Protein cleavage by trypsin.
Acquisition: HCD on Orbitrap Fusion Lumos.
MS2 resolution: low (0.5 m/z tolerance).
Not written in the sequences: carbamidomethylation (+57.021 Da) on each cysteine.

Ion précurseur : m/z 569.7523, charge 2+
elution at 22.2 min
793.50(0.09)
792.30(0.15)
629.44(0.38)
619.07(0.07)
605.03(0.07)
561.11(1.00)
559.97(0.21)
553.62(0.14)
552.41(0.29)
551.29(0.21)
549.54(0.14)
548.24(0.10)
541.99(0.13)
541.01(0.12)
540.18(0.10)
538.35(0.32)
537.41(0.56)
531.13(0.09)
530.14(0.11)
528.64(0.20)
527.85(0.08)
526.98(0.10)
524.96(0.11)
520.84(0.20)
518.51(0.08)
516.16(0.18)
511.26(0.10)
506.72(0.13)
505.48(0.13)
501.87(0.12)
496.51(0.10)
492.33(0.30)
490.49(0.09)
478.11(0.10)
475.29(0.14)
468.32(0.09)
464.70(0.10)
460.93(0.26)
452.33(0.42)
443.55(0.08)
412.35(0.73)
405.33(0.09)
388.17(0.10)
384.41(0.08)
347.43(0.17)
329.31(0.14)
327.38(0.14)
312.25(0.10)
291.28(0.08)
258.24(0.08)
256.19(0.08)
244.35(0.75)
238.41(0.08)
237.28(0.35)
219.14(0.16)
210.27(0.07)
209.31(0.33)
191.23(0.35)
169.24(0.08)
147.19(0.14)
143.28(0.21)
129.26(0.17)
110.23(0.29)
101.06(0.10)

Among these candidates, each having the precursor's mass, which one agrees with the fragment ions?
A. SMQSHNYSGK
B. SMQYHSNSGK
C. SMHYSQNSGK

Choice B, SMQYHSNSGK.

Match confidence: 0.99
Ions assigned: imm. H = 110.23; y1-H2O+ = 129.26; y1+ = 147.19; a2+ = 191.23; b2+ = 219.14; y3+ = 291.28; b3-H2O+ = 329.31; y4+ = 405.33; y8++ = 460.93; y5-NH3+ = 475.29; y5+ = 492.33; prec-H2O++ = 561.11; y6+ = 629.44; y7+ = 792.30; y7+ isotope = 793.50